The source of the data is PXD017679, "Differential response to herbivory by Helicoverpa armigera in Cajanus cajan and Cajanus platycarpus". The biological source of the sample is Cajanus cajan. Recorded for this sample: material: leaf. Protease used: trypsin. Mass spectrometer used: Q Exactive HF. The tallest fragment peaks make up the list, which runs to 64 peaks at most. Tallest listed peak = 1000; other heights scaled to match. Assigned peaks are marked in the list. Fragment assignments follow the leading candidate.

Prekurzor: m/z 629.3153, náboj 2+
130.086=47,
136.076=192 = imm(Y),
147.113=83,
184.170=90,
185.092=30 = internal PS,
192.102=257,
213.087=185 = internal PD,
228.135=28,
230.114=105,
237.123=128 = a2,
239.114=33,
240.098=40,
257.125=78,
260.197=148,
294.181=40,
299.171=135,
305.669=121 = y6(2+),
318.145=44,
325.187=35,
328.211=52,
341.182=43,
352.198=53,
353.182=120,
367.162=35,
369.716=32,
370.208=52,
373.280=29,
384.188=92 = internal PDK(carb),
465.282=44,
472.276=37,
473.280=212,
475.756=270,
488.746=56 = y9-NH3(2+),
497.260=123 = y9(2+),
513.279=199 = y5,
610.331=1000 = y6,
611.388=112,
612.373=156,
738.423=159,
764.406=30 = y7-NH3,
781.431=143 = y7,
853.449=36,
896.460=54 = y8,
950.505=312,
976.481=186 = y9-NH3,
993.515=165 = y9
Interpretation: YTPDK(carb)PPSGPR, probability 85%; alternatively (carb)-YTPDKPPSGPR, probability 5%
The fragments leave the site open.
PTMs: carbamylation on K5 | Theoretical neutral mass: 1256.6150 Da | Share of listed intensity explained: 48% | Backbone bonds with an ion: 5 of 10 | Protein match: NADP-dependent oxidoreductase domain-containing protein (KK1_035555, A0A151RKD6) | Protein positions: 265-275 | Neutral mass: 1256.616 Da